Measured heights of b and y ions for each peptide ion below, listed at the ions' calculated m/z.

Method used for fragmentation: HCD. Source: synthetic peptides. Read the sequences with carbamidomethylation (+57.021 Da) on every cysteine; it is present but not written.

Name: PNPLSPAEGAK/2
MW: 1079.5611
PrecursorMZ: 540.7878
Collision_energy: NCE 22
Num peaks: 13
147.113 1 y1
212.103 100 b2
275.171 2 y3
309.156 2 b3
422.240 4 b4
435.240 31 y9++
492.261 18 y10++
509.272 4 b5
572.304 12 y6
659.336 15 y7
772.420 3 y8
869.473 97 y9
983.516 2 y10

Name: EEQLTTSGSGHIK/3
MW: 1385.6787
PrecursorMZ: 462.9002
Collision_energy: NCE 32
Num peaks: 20
147.113 19 y1
199.132 2 y3++
259.092 6 b2
260.197 11 y2
271.158 6 y5++
299.669 7 y6++
343.185 20 y7++
387.151 14 b3
393.709 17 y8++
397.256 7 y3
444.233 12 y9++
454.277 12 y4
500.235 5 b4
500.775 1 y10++
541.309 21 y5
598.331 74 y6
601.283 2 b5
685.363 100 y7
786.410 40 y8
887.458 20 y9

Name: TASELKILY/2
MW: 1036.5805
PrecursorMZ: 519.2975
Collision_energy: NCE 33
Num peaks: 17
173.092 100 b2
182.081 71 y1
260.124 8 b3
295.165 19 y2
372.219 1 b7++
389.167 8 b4
408.249 2 y3
433.255 2 y7++
502.251 15 b5
536.344 24 y4
630.346 9 b6
649.428 26 y5
743.430 47 b7
778.471 8 y6
856.514 16 b8
865.503 40 y7
936.540 5 y8

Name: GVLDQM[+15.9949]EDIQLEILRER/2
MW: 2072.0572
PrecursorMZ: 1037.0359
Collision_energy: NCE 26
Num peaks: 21
157.097 3 b2
175.119 22 y1
270.181 3 b3
304.162 6 y2
573.347 3 y4
585.354 43 y9++
642.867 10 y10++
660.302 3 b6
686.431 15 y5
707.388 3 y11++
789.345 4 b7
815.473 5 y6
844.935 100 y13++
902.449 7 y14++
904.372 21 b8
958.991 3 y15++
1017.456 3 b9
1169.700 61 y9
1258.598 3 b11
1284.727 4 y10
1898.953 6 b16

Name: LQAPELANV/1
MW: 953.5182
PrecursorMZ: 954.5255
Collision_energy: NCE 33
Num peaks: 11
232.129 18 y2
242.150 90 b2
303.166 6 y3
313.187 71 b3
410.240 6 b4
416.250 15 y4
539.282 23 b5
642.346 100 y6
652.366 32 b6
713.383 33 y7
723.404 20 b7